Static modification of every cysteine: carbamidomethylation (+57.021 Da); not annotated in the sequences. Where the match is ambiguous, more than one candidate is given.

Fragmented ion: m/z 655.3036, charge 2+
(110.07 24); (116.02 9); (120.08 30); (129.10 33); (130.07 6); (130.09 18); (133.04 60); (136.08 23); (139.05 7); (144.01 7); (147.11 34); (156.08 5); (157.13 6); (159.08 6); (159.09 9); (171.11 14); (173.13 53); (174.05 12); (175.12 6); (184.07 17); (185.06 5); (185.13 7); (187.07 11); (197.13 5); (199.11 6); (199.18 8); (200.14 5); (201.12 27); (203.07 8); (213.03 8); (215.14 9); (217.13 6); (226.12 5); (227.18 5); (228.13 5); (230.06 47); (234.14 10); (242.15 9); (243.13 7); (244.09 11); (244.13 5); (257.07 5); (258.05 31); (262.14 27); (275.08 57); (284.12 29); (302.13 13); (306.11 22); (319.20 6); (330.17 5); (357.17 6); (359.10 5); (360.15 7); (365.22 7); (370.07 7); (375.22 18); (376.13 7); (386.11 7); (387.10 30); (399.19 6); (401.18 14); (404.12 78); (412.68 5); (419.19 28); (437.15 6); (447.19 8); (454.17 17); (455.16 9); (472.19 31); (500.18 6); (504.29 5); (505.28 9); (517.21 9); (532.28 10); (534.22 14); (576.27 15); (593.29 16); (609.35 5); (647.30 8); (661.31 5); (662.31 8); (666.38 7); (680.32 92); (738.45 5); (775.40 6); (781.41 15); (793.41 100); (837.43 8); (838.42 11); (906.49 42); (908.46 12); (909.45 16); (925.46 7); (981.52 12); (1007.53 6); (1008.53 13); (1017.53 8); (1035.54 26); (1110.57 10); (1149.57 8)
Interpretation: CNEIISW(+31.99)LDK
Probability: 90%
Modified residues: dioxidation on W7
Monoisotopic mass: 1308.6020 Da
Share of listed intensity explained: 61%
Backbone bonds with an ion: 9 of 9
From protein: Heat shock cognate 71 kDa protein (Hspa8, P63017)
Residues: 574-583
Species: Mus musculus
Measured neutral mass: 1308.593 Da
Annotated peaks:
y1	147.11
y2	262.14
y3	375.22
y4	593.29
y5	680.32
y6	793.41
y7	906.49
y8	1035.54
y9	1149.57
b2	275.08
b3	404.12
b4	517.21
y1-H2O	129.10
y1-NH3	130.09
y2-H2O	244.13
y4-NH3	576.27
y5-H2O	662.31
y6-H2O	775.40
y8-H2O	1017.53
b2-H2O	257.07
b2-NH3	258.05
b3-H2O	386.11
b3-NH3	387.10
b4-NH3	500.18
a1	133.04
a3	376.13
internal IS-CO	173.13
internal II-CO	199.18
internal IS	201.12
internal EI-CO	215.14
internal II	227.18
internal EI	243.13
internal NE	244.09
internal SW(+31.99)	306.11
internal ISW(+31.99)-H2O	401.18
internal ISW(+31.99)	419.19
internal W(+31.99)LD	447.19
internal IISW(+31.99)	532.28
internal SW(+31.99)LD	534.22
immonium W	159.09

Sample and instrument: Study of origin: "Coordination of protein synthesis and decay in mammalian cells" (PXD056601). Sample from Mus musculus. Enzymatic digestion was performed using trypsin. The fragmentation method was HCD, and the measurements were made on Orbitrap Exploris 480.